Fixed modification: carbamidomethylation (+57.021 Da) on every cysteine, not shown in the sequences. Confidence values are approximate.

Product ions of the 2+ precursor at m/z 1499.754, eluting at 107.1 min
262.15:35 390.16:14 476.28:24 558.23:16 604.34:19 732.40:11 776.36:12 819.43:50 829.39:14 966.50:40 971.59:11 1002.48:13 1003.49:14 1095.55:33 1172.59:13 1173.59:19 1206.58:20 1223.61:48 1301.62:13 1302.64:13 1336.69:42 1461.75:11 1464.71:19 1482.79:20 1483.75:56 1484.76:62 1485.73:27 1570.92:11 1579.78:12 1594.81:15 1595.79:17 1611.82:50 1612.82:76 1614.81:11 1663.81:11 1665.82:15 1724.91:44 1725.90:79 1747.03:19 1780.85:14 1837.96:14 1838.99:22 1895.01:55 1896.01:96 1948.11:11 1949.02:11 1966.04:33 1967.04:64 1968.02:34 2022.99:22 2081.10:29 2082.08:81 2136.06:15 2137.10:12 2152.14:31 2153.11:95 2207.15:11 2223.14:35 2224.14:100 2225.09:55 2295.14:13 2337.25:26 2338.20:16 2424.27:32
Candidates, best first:
- SSQSWSLAADAGLLQFLQEFSQQTISR (prob. 0.99)
Matched intensity: 58%
Order not fixed by the main ion series: S1-S4, W5-L7, T24-I25, S26-R27
Peak annotations: 262.15 -> y2 | 390.16 -> b4 | 476.28 -> y4 | 558.23 -> b5-H2O | 604.34 -> y5 | 732.40 -> y6 | 776.36 -> b7 | 819.43 -> y7 | 829.39 -> b8-H2O | 966.50 -> y8 | 1095.55 -> y9 | 1206.58 -> y10-NH3 | 1223.61 -> y10 | 1336.69 -> y11 | 1483.75 -> y12 | 1484.76 -> y12 iso1 | 1594.81 -> y13-NH3 | 1611.82 -> y13 | 1612.82 -> y13 iso1 | 1724.91 -> y14 | 1725.90 -> y14 iso1 | 1837.96 -> y15 | 1895.01 -> y16 | 1896.01 -> y16 iso1 | 1949.02 -> y17-NH3 | 1966.04 -> y17 | 1967.04 -> y17 iso1 | 2081.10 -> y18 | 2152.14 -> y19 | 2223.14 -> y20

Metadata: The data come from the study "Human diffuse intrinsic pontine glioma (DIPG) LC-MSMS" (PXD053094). Sample species: Homo sapiens. Sample conditions: material: anti-Flag immunoprecipitate from whole-cell lysate; extract: Flag affinity pull-down, SDS-PAGE gel bands. Protein cleavage by trypsin. The instrument was Q Exactive HF, and the fragmentation method was HCD.